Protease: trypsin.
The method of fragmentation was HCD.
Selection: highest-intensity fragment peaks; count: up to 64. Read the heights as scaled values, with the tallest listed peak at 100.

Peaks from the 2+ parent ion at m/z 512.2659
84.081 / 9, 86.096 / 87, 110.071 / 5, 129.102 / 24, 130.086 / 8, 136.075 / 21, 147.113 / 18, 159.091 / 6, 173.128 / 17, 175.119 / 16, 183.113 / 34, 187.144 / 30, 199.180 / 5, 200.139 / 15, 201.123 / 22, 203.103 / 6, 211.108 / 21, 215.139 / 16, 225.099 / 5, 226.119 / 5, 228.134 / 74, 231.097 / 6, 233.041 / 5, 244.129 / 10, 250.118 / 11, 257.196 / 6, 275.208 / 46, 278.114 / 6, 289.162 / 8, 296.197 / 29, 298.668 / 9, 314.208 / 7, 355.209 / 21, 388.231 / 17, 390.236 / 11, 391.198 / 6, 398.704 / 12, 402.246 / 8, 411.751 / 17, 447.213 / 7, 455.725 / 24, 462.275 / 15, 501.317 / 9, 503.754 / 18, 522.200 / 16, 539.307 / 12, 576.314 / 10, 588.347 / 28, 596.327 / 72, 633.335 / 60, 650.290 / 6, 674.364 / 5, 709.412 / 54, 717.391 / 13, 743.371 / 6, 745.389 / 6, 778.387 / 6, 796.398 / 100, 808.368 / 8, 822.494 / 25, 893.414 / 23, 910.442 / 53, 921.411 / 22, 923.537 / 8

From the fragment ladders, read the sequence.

A neutral mass of 1022.517 Da follows from the precursor at m/z 512.2659 with charge 2+.

Beginning at water plus a proton (19.018), read the y ions from the C-terminus:
y1 147.113: +128.095 = K
y2 275.208: +128.095 = K
y3 390.236: +115.028 = D
y4 576.314: +186.078 = W
y5 633.335: +57.021 = G
y6 796.398: +163.063 = Y
y7 910.442: +114.044 = N
From the final y ion to the whole peptide (MH+): 113.08 = L/I

The b series goes from the N-terminus, and its starting value is a proton (1.007):
b2 228.134: +227.127 = a gap (could be A + R, or L/I + N, or Q + V, in either order)
b3 391.198: +163.064 = Y

Peptide match LNYGWDKK; calc. mass 1022.519 Da. The ladders do not distinguish L from I.

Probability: 99%
Identified fragments:
| m/z | ion |
|---|---|
| 147.113 | y1 |
| 275.208 | y2 |
| 390.236 | y3 |
| 576.314 | y4 |
| 633.335 | y5 |
| 796.398 | y6 |
| 398.704 | y6++ |
| 910.442 | y7 |
| 455.725 | y7++ |
| 228.134 | b2 |
| 391.198 | b3 |
| 129.102 | y1-H2O |
| 130.086 | y1-NH3 |
| 257.196 | y2-H2O |
| 778.387 | y6-H2O |
| 893.414 | y7-NH3 |
| 447.213 | y7-NH3++ |
| 211.108 | b2-NH3 |
| 200.139 | a2 |
| 503.754 | parent-NH3++ |
| 244.129 | int. DK |
| 250.118 | int. NY-CO |
| 278.114 | int. NY |
| 522.200 | int. YGWD |
| 84.081 | immonium K-NH3 |
| 86.096 | immonium L/I |
| 136.075 | immonium Y |
| 159.091 | immonium W |